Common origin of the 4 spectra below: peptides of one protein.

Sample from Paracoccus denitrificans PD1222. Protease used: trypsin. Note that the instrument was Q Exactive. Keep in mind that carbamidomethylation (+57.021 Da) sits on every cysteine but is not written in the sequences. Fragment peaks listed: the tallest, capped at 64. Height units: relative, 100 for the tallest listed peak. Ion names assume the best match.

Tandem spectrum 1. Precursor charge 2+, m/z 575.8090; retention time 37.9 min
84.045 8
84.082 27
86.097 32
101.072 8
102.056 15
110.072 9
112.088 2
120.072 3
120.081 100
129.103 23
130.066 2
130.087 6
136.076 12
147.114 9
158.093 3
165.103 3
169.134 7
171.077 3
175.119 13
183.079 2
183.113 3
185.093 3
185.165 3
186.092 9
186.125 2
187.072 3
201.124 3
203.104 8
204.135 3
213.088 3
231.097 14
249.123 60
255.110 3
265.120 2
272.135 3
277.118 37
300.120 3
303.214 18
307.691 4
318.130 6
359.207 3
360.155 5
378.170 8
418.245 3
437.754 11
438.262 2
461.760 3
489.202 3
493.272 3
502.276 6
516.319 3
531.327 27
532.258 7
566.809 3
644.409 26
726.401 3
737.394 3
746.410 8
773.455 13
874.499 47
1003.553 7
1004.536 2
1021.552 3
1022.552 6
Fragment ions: 120.08 = imm. F; 249.12 = a2; 874.50 = y7; 277.12 = b2; 86.10 = imm. L/I; 84.08 = imm. K-NH3; 531.33 = y4; 644.41 = y5; 129.10 = y1-H2O; 303.21 = y2; 102.06 = imm. E; 231.10 = ET internal; 773.46 = y6; 437.75 = y7++; 147.11 = y1; 378.17 = b3; 84.05 = imm. E-H2O; 203.10 = ET-CO internal; 1003.55 = y8; 130.09 = y1-NH3; 502.28 = y8++; 360.16 = b3-H2O; 272.14 = DR internal; 418.25 = y3; 493.27 = y8-H2O++; 489.20 = b4-H2O; 566.81 = precursor-H2O++; 213.09 = ET-H2O internal; 112.09 = imm. R-NH3
First choice: FETEILDRK, 0.99

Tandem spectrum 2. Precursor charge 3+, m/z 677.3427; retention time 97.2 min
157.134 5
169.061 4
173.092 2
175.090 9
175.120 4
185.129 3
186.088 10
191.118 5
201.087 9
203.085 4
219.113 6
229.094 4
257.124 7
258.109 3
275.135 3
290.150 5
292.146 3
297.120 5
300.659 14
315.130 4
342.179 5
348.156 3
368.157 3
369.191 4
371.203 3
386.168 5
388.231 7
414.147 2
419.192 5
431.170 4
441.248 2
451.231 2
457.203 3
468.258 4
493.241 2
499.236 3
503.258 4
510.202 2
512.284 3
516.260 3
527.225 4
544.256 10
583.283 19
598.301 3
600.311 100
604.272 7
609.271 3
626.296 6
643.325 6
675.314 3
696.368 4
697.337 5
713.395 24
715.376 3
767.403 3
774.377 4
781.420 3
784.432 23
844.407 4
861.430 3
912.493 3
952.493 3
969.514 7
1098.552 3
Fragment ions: 600.31 = y5; 713.40 = y6; 784.43 = y7; 583.28 = y5-NH3; 300.66 = y5++; 186.09 = GQ internal; 544.26 = b5; 201.09 = AE internal; 175.09 = a2; 388.23 = y3; 969.51 = y9; 257.12 = GQA internal; 643.33 = b6; 219.11 = AF internal; 626.30 = b6-NH3; 290.15 = AFA internal; 342.18 = NNL internal; 386.17 = AEGQ internal; 297.12 = EGQ-H2O internal; 419.19 = AFAE internal; 191.12 = AF-CO internal; 697.34 = b7-NH3; 157.13 = AL-CO internal; 468.26 = PDRV internal; 431.17 = b4; 696.37 = y6-NH3; 369.19 = PDR internal; 503.26 = y4; 527.23 = b5-NH3; 229.09 = NN internal; 203.09 = b2; 844.41 = b8-NH3; 315.13 = EGQ internal; 767.40 = y7-NH3; 371.20 = y3-NH3; 258.11 = AEG internal; 516.26 = a5; 1098.55 = y10; 185.13 = AL internal; 292.15 = y5-NH3++; 348.16 = FAE internal; 912.49 = y8; 952.49 = y9-NH3; 861.43 = b8; 173.09 = AE-CO internal; 441.25 = NNLV internal; 414.15 = b4-NH3
First choice: AMNNLVAFAEGQALPDRVN, 0.99

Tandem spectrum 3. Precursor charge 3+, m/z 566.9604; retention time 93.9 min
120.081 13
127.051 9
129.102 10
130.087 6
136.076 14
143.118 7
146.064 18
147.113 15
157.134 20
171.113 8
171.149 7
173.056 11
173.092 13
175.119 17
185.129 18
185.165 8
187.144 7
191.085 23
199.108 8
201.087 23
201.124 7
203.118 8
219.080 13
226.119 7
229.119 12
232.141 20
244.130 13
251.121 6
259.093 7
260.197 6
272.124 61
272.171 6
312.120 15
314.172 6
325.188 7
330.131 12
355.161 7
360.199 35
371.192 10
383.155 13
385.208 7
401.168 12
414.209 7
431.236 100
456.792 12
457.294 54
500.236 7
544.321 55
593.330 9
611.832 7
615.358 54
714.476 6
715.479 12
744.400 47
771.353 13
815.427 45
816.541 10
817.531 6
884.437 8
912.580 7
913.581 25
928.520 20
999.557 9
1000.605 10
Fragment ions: 431.24 = y4; 272.12 = b3; 544.32 = y5; 615.36 = y6; 744.40 = y7; 360.20 = y3; 201.09 = EA internal; 928.52 = y9; 232.14 = y2; 157.13 = AL-CO internal; 185.13 = AL internal; 175.12 = y1; 312.12 = EEA-H2O internal; 771.35 = b8; 173.09 = EA-CO internal; 244.13 = a3; 229.12 = VE internal; 401.17 = EEAA internal; 330.13 = EEA internal; 173.06 = b2; 371.19 = b4; 999.56 = y10; 884.44 = b9; 201.12 = VE-CO internal; 500.24 = b5; 414.21 = y4-NH3; 259.09 = EE internal; 385.21 = EAAL internal; 314.17 = DVV internal
First choice: GDVVEEAALAEALAQGR, 0.99

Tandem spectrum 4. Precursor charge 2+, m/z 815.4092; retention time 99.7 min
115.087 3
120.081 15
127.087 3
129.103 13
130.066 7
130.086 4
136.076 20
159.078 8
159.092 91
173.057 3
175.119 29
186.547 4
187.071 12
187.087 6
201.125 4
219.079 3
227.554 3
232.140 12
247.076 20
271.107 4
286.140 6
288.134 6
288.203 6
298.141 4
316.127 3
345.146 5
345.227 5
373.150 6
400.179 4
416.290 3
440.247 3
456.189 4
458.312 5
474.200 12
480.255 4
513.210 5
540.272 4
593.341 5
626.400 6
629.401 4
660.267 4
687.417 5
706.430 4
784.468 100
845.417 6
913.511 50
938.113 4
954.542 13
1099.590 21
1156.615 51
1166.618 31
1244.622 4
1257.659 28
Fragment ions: 784.47 = y7; 159.09 = imm. W; 1156.62 = y10; 913.51 = y8; 175.12 = y1; 1257.66 = y11; 1099.59 = y9; 232.14 = y2; 187.07 = b2; 474.20 = b4; 159.08 = a2; 288.13 = WT internal; 373.15 = b3; 458.31 = y4; 513.21 = b5-H2O; 345.23 = y3; 687.42 = y6; 456.19 = b4-H2O; 316.13 = EW internal
First choice: GEWTGWEPTQLLGR, 0.90

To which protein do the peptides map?
D-isomer specific 2-hydroxyacid dehydrogenase, NAD-binding protein (Pden_2196, A1B444).

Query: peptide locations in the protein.
FETEILDRK (21-29), GEWTGWEPTQLLGR (127-140), GDVVEEAALAEALAQGR (236-252), AMNNLVAFAEGQALPDRVN (298-316).

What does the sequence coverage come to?
59 of 316 amino acid residues (19%).